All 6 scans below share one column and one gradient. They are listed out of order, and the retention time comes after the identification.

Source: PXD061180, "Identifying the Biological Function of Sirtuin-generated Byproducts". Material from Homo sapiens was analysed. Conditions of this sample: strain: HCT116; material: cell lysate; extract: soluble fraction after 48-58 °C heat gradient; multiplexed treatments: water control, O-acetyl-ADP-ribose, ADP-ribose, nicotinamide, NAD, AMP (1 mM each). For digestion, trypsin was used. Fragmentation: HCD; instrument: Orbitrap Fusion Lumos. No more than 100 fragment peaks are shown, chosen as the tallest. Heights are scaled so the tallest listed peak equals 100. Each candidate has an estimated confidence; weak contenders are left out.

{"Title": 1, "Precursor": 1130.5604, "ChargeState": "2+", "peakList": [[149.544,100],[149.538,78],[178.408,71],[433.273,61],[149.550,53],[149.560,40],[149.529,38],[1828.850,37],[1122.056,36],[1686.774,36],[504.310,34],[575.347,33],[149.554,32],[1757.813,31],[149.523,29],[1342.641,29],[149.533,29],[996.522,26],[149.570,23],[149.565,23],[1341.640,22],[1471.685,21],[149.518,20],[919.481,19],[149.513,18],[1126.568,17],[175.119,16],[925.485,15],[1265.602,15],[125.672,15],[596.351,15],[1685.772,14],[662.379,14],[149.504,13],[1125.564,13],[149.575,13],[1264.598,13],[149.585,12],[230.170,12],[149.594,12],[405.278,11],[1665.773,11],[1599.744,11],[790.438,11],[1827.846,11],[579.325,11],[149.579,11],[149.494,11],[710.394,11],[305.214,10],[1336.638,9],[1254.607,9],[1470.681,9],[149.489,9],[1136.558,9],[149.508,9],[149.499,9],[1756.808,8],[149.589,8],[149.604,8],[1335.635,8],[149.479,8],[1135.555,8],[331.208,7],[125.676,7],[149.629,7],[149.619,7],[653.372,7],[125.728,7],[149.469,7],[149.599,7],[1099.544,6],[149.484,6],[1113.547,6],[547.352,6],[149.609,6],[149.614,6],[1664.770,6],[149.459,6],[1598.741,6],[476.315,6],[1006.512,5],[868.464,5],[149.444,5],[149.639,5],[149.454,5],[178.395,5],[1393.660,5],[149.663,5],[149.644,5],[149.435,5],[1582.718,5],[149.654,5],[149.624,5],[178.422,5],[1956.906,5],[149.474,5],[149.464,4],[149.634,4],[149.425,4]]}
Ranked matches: {"[+304.2071]-QAASQESEEAGGTGGPPAGVR": "very strong, 99%"}
Ions assigned: 175.119 y1 | 305.214 cleaved tag | 331.208 y3 | 405.278 a1 | 433.273 b1 | 476.315 a2 | 504.310 b2 | 547.352 a3 | 575.347 b3 | 579.325 y6-NH3 | 596.351 y6 | 653.372 y7 | 662.379 b4 | 710.394 y8 | 790.438 b5 | 868.464 y10 | 919.481 b6 | 925.485 y11 | 996.522 y12 | 1006.512 b7 | 1122.056 precursor-NH3++ | 1125.564 y13 | 1126.568 y13 M+1 | 1135.555 b8 | 1136.558 b8 M+1 | 1254.607 y14 | 1264.598 b9 | 1265.602 b9 M+1 | 1335.635 b10 | 1336.638 b10 M+1 | 1341.640 y15 | 1342.641 y15 M+1 | 1470.681 y16 | 1598.741 y17 | 1664.770 b15 | 1665.773 b15 M+1 | 1685.772 y18 | 1756.808 y19 | 1827.846 y20
Recorded at 10.4 min

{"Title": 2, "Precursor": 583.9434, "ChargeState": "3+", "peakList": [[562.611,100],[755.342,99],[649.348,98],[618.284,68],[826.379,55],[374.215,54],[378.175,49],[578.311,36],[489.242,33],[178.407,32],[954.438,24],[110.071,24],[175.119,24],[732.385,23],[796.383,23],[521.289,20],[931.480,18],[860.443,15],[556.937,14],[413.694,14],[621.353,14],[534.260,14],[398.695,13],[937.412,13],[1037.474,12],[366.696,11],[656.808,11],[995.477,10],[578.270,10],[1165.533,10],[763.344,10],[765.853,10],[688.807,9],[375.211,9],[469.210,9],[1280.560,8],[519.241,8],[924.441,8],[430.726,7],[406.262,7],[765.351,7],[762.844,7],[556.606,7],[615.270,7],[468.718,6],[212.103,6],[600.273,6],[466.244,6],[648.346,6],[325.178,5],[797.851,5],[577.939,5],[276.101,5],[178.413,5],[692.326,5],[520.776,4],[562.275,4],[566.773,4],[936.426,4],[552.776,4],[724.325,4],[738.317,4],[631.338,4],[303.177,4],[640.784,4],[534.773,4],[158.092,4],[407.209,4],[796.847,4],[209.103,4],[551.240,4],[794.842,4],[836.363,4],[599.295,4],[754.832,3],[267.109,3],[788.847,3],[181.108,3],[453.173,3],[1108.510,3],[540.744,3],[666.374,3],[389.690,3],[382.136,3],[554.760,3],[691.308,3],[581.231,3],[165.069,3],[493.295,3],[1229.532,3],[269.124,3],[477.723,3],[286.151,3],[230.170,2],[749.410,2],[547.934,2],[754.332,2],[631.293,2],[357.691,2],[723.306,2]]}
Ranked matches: {"[+304.2071]-TDGAM[+15.9949]QAHEDAQR": "very strong, 99%"}
Ions assigned: 110.071 Imm-H | 158.092 y1-NH3 | 175.119 y1 | 181.108 internal-AH-CO | 209.103 internal-AH | 267.109 internal-HE | 276.101 internal-M[+15.9949]Q | 286.151 y2-NH3 | 303.177 y2 | 374.215 y3 | 378.175 y6++ | 382.136 internal-HED | 406.262 b1 | 413.694 y7++ | 453.173 internal-AHED | 468.718 y8-H2O++ | 469.210 y8-NH3++ | 477.723 y8++ | 489.242 y4 | 493.295 a2 | 519.241 y9-CH4SO++ | 521.289 b2 | 551.240 y9++ | 562.611 precursor-CH4SO+++ | 566.773 b8++ | 577.939 precursor-H2O+++ | 578.270 precursor-NH3+++ | 578.311 b3 | 600.273 y5-H2O | 615.270 y11++ | 618.284 y5 | 621.353 a4 | 631.293 b9++ | 631.338 b4-H2O | 649.348 b4 | 688.807 b10++ | 724.325 b11++ | 732.385 b5-CH4SO | 738.317 y6-NH3 | 755.342 y6 | 796.383 b5 | 826.379 y7 | 860.443 b6-CH4SO | 924.441 b6 | 931.480 b7-CH4SO | 936.426 y8-H2O | 937.412 y8-NH3 | 954.438 y8 | 995.477 b7 | 1037.474 y9-CH4SO | 1108.510 y10-CH4SO | 1165.533 y11-CH4SO | 1229.532 y11 | 1280.560 y12-CH4SO
Recorded at 7.4 min

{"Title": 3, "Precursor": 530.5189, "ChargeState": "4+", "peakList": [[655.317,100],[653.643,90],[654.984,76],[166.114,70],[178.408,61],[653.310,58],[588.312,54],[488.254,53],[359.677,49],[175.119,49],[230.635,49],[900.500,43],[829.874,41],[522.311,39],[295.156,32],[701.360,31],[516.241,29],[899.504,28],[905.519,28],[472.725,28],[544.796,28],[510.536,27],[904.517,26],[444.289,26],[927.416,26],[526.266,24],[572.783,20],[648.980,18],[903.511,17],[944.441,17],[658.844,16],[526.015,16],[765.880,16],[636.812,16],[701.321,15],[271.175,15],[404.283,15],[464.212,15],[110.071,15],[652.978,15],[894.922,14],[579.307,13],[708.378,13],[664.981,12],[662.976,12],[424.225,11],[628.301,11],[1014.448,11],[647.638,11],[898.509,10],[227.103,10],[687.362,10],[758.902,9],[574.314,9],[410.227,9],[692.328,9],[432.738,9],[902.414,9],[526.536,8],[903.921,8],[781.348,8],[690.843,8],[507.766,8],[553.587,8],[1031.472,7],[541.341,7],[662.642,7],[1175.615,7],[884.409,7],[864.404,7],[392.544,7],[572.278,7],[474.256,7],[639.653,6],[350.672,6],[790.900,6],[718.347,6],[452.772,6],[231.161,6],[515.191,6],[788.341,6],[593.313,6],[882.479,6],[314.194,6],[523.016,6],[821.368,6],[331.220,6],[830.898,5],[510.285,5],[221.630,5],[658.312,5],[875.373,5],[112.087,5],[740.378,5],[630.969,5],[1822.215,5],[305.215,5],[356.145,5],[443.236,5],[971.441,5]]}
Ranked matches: {"[+304.2071]-RPC[+57.0215]EQISPEEEERR": "very strong, 99%"}
Ions assigned: 112.087 Imm-R-NH3 | 166.114 y2++ | 175.119 y1 | 221.630 y3-H2O++ | 227.103 internal-PE | 230.635 y3++ | 231.161 b1++ | 271.175 b2-NH3++ | 295.156 y4++ | 305.215 cleaved tag | 314.194 y2-NH3 | 331.220 y2 | 350.672 y5-H2O++ | 356.145 internal-PEE | 359.677 y5++ | 424.225 b4++ | 443.236 y3-NH3 | 464.212 y7-NH3++ | 472.725 y7++ | 488.254 b5++ | 515.191 internal-PC[+57.0215]EQ | 516.241 y8++ | 526.015 precursor-H2O++++ | 526.266 precursor-NH3++++ | 541.341 b2-NH3 | 544.796 b6++ | 553.587 y13+++ | 572.278 y4-NH3 | 572.783 y9++ | 579.307 b7-H2O++ | 588.312 b7++ | 628.301 y10-NH3++ | 636.812 y10++ | 648.980 b13+++ | 692.328 y11-H2O++ | 701.360 b9++ | 718.347 y5 | 765.880 b10++ | 781.348 y12++ | 821.368 y13-NH3++ | 829.874 y13++ | 894.922 b12++ | 927.416 y7-NH3 | 944.441 y7 | 1014.448 y8-NH3 | 1031.472 y8 | 1175.615 b7
Recorded at 9.5 min

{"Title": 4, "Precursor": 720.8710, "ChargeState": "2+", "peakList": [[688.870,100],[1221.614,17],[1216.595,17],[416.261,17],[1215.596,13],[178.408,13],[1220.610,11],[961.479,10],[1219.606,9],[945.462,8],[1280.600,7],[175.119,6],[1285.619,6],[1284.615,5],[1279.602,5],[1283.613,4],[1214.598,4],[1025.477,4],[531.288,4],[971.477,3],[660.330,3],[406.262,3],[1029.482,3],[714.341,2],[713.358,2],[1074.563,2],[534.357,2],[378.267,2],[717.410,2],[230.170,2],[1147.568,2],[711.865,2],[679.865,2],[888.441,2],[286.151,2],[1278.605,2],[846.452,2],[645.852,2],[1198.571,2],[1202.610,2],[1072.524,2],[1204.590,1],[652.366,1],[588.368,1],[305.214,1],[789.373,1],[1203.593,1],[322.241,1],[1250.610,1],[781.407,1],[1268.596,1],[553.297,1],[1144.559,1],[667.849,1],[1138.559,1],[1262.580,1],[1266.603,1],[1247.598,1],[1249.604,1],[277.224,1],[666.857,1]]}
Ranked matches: {"[+304.2071]-TM[+15.9949]VEEDLQR": "very strong, 99%"}
Ions assigned: 175.119 y1 | 286.151 y2-NH3 | 305.214 cleaved tag | 378.267 a1 | 406.262 b1 | 416.261 y3 | 531.288 y4 | 553.297 b2 | 588.368 b3-CH4SO | 652.366 b3 | 660.330 y5 | 688.870 precursor-CH4SO++ | 711.865 precursor-H2O++ | 717.410 b4-CH4SO | 781.407 b4 | 789.373 y6 | 846.452 b5-CH4SO | 888.441 y7 | 961.479 b6-CH4SO | 971.477 y8-CH4SO | 1025.477 b6 | 1074.563 b7-CH4SO | 1138.559 b7 | 1249.604 b8-NH3 | 1250.610 b8-NH3 M+1
Recorded at 13.8 min

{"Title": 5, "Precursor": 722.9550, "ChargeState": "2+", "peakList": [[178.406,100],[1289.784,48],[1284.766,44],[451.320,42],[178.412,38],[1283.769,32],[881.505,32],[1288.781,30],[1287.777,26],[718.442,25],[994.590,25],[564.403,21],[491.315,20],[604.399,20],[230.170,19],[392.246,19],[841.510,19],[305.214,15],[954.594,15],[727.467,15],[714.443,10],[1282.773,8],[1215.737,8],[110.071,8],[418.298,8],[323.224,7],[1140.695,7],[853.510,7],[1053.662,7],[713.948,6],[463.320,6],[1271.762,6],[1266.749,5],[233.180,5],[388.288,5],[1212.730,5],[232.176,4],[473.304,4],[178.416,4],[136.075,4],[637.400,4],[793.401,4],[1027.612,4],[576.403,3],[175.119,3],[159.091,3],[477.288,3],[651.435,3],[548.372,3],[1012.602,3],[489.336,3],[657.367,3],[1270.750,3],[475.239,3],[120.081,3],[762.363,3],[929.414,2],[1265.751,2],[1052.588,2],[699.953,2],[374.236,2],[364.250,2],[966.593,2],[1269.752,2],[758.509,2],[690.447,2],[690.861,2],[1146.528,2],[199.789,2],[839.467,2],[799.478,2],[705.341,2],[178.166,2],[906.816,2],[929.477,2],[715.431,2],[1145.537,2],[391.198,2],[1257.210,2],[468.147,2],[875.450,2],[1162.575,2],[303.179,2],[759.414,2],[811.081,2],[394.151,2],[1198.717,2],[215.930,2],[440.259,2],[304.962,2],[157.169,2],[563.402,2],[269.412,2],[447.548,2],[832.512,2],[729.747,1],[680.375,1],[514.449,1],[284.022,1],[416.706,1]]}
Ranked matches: {"[+304.2071]-SVLNYLK[+304.2071]": "very strong, 99%"}
Ions assigned: 136.075 Imm-Y | 305.214 cleaved tag | 364.250 a1 | 391.198 internal-LNY | 392.246 b1 | 451.320 y1 | 463.320 a2 | 473.304 b2-H2O | 491.315 b2 | 564.403 y2 | 576.403 a3 | 604.399 b3 | 690.447 a4 | 713.948 precursor-H2O++ | 714.443 precursor-NH3++ | 718.442 b4 | 727.467 y3 | 841.510 y4 | 853.510 a5 | 881.505 b5 | 954.594 y5 | 966.593 a6 | 994.590 b6 | 1053.662 y6
Recorded at 62.8 min

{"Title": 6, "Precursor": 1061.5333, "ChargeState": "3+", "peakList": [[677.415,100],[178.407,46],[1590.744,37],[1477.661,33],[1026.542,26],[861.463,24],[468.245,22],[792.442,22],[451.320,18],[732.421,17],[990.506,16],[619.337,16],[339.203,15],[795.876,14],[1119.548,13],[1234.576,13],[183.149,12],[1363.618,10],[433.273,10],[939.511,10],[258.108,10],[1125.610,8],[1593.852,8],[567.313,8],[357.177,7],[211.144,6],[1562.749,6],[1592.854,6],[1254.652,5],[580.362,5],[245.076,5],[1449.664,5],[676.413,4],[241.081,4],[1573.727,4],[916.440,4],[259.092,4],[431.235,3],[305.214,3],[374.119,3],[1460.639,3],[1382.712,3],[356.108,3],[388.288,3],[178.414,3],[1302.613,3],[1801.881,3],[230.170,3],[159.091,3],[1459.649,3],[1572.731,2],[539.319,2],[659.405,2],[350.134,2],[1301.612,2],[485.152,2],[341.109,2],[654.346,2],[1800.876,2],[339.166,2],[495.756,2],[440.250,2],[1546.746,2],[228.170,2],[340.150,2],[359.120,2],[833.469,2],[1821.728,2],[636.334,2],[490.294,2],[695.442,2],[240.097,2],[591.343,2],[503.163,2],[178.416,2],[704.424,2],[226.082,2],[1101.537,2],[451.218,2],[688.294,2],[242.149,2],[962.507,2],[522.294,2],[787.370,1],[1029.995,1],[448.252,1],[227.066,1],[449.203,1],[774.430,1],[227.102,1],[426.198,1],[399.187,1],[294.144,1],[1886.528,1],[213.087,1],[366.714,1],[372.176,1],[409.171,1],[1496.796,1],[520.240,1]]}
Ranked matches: {"[+304.2071]-QGELEEEDENLPIQEVSFDPEK[+304.2071]": "very strong, 99%"}
Ions assigned: 183.149 internal-LP-CO | 211.144 internal-LP | 213.087 internal-DP | 227.066 internal-ED-H2O | 227.102 internal-PE | 240.097 internal-QE-H2O | 241.081 internal-EE-H2O | 242.149 internal-IQ | 245.076 internal-ED | 258.108 internal-QE | 259.092 internal-EE | 305.214 cleaved tag | 339.166 internal-ENL-H2O | 339.203 internal-PIQ | 341.109 internal-DEN-H2O | 350.134 internal-SFD | 356.108 internal-EED-H2O | 357.177 internal-ENL | 359.120 internal-DEN | 372.176 internal-ELE | 374.119 internal-EED | 433.273 b1 | 449.203 internal-VSFD | 451.320 y1 | 468.245 internal-PIQE | 490.294 b2 | 503.163 internal-EEED | 567.313 internal-PIQEV | 580.362 y2 | 591.343 a3 | 619.337 b3 | 654.346 internal-PIQEVS | 659.405 y3-H2O | 677.415 y3 | 704.424 a4 | 732.421 b4 | 774.430 y4-H2O | 792.442 y4 | 833.469 a5 | 861.463 b5 | 939.511 y5 | 962.507 a6 | 990.506 b6 | 1026.542 y6 | 1101.537 b7-H2O | 1119.548 b7 | 1125.610 y7 | 1234.576 b8 | 1254.652 y8 | 1363.618 b9 | 1382.712 y9 | 1449.664 a10 | 1459.649 b10-H2O | 1460.639 b10-NH3 | 1477.661 b10 | 1562.749 a11 | 1572.731 b11-H2O | 1573.727 b11-NH3 | 1590.744 b11 | 1592.854 y11 | 1593.852 y11 M+1 | 1800.876 b13 | 1801.881 b13 M+1
Recorded at 74.5 min